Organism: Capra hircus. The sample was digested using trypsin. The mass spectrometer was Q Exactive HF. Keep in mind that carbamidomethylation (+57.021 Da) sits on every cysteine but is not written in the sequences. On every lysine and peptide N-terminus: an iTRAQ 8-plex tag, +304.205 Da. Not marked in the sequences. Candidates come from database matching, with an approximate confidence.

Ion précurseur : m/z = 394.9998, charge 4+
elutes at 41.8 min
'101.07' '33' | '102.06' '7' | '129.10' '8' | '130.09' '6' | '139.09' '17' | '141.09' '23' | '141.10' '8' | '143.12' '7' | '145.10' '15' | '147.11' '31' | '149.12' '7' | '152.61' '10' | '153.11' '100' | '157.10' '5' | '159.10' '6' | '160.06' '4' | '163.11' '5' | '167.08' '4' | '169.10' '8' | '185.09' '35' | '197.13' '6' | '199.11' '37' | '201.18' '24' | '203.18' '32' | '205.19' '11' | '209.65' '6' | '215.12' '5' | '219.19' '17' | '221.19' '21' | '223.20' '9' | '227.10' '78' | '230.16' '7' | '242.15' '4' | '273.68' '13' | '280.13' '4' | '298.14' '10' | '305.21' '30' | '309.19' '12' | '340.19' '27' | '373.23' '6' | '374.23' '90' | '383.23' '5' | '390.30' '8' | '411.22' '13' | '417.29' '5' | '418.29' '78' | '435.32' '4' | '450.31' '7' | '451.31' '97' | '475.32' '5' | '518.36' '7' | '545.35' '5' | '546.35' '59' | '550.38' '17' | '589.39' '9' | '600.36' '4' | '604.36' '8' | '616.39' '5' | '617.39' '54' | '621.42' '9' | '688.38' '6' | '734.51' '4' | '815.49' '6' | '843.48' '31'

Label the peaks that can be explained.
imm Q at 101.07, imm E at 102.06, internal APE-H2O at 280.13, internal APE at 298.14, intact tag at 305.21, internal PEL at 340.19, a1 at 390.30, internal APEL at 411.22, b1 at 418.29, y1 at 451.31, a2 at 518.36, b2 at 546.35, y2 at 550.38, a3 at 589.39, b3-NH3 at 600.36, b3 at 617.39, y3 at 621.42, y4 at 734.51, a5 at 815.49, b5 at 843.48

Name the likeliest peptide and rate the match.
LQAPELAVK (99%)

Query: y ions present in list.
y1, y2, y3 and y4.

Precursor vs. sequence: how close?
Error -6.9 ppm vs. calculated m/z 395.0025.

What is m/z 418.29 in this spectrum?
The peak at m/z 418.29 belongs to b1, i.e. the first residue (L), charge 1+.

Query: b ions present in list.
b1, b2, b3 and b5.